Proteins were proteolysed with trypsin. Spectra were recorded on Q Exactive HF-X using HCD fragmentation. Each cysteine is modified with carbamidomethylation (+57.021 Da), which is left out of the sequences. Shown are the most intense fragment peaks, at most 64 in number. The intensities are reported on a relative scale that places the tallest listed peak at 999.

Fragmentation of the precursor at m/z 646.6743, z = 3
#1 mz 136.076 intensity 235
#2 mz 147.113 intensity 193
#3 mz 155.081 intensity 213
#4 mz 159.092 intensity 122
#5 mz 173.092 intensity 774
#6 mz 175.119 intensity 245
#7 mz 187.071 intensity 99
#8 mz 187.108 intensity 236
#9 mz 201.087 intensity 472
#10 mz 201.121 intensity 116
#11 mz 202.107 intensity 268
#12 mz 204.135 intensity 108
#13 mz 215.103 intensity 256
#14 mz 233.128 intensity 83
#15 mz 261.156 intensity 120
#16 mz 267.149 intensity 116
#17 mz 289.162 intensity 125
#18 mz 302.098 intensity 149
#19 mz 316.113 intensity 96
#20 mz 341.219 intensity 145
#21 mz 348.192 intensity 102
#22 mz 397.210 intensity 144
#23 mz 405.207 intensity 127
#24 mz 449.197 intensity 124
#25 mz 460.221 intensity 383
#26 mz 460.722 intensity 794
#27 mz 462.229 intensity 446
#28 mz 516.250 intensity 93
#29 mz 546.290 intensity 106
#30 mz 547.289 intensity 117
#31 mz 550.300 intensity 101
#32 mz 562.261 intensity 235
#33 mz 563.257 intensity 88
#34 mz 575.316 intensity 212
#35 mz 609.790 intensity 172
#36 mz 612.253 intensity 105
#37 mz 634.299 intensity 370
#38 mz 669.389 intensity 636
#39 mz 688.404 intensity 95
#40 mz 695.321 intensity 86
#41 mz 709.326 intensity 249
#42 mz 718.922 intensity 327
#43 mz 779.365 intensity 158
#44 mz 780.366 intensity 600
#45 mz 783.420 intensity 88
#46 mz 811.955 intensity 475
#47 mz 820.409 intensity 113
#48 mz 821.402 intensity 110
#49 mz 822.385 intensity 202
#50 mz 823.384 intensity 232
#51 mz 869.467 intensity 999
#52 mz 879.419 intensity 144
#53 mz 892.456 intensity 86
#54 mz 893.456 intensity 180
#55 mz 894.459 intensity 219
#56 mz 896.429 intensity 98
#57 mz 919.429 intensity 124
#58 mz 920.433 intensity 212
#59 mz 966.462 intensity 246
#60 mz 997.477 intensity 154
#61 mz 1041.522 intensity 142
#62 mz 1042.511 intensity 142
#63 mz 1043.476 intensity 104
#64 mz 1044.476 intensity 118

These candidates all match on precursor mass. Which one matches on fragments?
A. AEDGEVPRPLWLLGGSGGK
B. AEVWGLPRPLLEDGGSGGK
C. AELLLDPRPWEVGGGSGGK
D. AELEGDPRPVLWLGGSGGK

A - AEDGEVPRPLWLLGGSGGK. A count of matched b and y ions gives 14 for A, 8 for B, 8 for C and 9 for D.

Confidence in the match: firm, 99%
Peak labels: y1 at 147.113 | y2 at 204.135 | y3 at 261.156 | y4 at 348.192 | y5 at 405.207 | y6 at 462.229 | y7 at 575.316 | y8 at 688.404 | y13 2+ at 669.389 | y14 2+ at 718.922 | y16 2+ at 811.955 | y17 2+ at 869.467 | b2 at 201.087 | b3 at 316.113 | y2-NH3 at 187.108 | a2 at 173.092 | internal-EDG at 302.098 | internal-LLGG at 341.219 | immonium W at 159.092